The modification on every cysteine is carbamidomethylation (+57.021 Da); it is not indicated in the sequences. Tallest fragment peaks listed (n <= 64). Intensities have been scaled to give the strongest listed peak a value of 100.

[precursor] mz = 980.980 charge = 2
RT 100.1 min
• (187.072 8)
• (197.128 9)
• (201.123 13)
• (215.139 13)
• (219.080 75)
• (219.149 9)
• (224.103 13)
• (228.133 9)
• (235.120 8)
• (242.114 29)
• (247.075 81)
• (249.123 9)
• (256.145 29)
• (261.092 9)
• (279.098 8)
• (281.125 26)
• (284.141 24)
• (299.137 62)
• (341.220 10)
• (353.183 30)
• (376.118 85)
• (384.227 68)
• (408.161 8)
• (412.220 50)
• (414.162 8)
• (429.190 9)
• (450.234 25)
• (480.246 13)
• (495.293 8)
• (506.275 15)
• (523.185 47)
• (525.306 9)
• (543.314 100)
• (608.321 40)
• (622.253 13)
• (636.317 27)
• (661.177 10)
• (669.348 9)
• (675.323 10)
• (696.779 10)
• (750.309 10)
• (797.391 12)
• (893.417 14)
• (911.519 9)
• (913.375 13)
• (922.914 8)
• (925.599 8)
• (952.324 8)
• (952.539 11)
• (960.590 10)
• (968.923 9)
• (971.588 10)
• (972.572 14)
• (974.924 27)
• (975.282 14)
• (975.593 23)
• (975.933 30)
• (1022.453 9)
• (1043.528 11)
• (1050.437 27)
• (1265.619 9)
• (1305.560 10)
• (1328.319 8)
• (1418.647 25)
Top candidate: DMEFVQYHPTGLPGSGIL - almost certain
PTMs: none
Calculated mass: 1959.9400 Da
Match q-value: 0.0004
Precursor neutral mass: 1959.945 Da
Residues whose order the peaks leave open: D1-M2, P9-G11, P13-L18
Peak labels:
a2: 219.080
internal PGS-18: 224.103
internal PGS: 242.114
b2: 247.075
internal PGSG: 299.137
b3: 376.118
internal MEF: 408.161
internal PGSGI: 412.220
internal QYH: 429.190
b4: 523.185
y6-18: 525.306
y6: 543.314
b5: 622.253
b6: 750.309
y10: 911.519
b7: 913.375
b8: 1050.437
b11: 1305.560
b12: 1418.647

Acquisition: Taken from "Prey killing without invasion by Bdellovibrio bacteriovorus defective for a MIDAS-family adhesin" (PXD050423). Sample conditions: organism: Escherichia coli prey with Bdellovibrio bacteriovorus predator; strain: B. bacteriovorus HD100 Δbd0875 on E. coli S17-1; material: empty bdelloplasts enriched by Percoll gradient; genotype: predator deletion of bd0875 (MIDAS adhesin). Proteolytic enzyme: trypsin. Data were collected with HCD fragmentation on Q Exactive.